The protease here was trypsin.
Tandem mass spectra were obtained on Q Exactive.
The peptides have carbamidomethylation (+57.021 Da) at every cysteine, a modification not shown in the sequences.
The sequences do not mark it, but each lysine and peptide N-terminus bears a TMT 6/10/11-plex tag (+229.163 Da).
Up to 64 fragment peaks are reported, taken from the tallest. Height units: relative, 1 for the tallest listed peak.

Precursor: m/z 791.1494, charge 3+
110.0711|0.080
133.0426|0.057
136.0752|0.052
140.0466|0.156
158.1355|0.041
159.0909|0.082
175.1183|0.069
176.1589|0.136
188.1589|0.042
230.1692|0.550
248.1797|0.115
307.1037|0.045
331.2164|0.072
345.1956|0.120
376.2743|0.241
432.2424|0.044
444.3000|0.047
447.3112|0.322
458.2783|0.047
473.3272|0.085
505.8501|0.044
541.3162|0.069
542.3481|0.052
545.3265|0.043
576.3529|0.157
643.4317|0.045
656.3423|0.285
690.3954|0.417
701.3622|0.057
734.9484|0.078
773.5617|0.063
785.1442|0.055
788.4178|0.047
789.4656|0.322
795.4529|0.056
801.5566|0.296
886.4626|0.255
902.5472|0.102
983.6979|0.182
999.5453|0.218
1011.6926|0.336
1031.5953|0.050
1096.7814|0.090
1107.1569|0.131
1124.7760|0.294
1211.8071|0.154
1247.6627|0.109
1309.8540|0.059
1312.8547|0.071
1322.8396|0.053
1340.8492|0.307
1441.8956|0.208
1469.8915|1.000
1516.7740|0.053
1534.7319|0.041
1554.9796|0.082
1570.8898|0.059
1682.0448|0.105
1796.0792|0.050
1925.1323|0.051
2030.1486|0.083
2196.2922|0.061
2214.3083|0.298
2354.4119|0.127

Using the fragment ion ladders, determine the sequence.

Since the precursor at m/z 791.1494 has charge 3+, its neutral mass is 2370.426 Da.

y series, C-terminal residue first, counted from water plus a proton (19.018):
y1 376.2743: +357.2565 = K(+229.16)
y2 447.3112: +71.0369 = A
y3 576.3529: +129.0417 = E
y4 690.3954: +114.0425 = N
y5 789.4656: +99.0702 = V
y6 902.5472: +113.0816 = L/I
y7 1031.5953: +129.0481 = E
y9 1247.6627: +216.0674 = a gap that could be D + T, or E + S
y 1570.8898: +323.2271 = a gap, left open
Gap between the last y ion and the whole peptide (MH+): 800.54 = a gap, left open

b ladder, starting at 1.007 for a proton, read from the N-terminus:
b1 331.2164: +330.2091 = T with the terminal +229.16
b2 444.3000: +113.0836 = L/I
b3 801.5566: +357.2566 = K(+229.16)
b5 1011.6926: +210.1360 = a gap that could be L/I + P
b6 1124.7760: +113.0834 = L/I
b7 1211.8071: +87.0311 = S
b8 1340.8492: +129.0421 = E
b9 1469.8915: +129.0423 = E
b11 1682.0448: +212.1533 = a gap that could be L/I + V
b12 1796.0792: +114.0344 = N
b13 1925.1323: +129.0531 = E
Difference between MH+ less water and the last b ion: 428.29 = a gap that could be A + K(+229.16)

Combined: TLK[210.1360]LSEELVNEAK. These steps give only the mass of each gap. Mass does not tell L from I, so L stands for either.

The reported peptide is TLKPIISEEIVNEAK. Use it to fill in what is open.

210.1360: PI, 210.137 by calculation
The peptide's calculated mass is 2370.434 Da.

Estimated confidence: 0.99
Annotated peaks: b9 = 1469.8915, whole tag = 230.1692, y4 = 690.3954, b5 = 1011.6926, y2 = 447.3112, y5 = 789.4656, b8 = 1340.8492, b3 = 801.5566, b6 = 1124.7760, y1 = 376.2743, a9 = 1441.8956, a5 = 983.6979, y3 = 576.3529, b7 = 1211.8071, y9 = 1247.6627, b11 = 1682.0448, y6 = 902.5472, a6 = 1096.7814, b1 = 331.2164, a8 = 1312.8547, a3 = 773.5617, y12 = 1570.8898, prec-H2O^3 = 785.1442, b8-H2O = 1322.8396, b13 = 1925.1323, y7 = 1031.5953, b12 = 1796.0792, b2 = 444.3000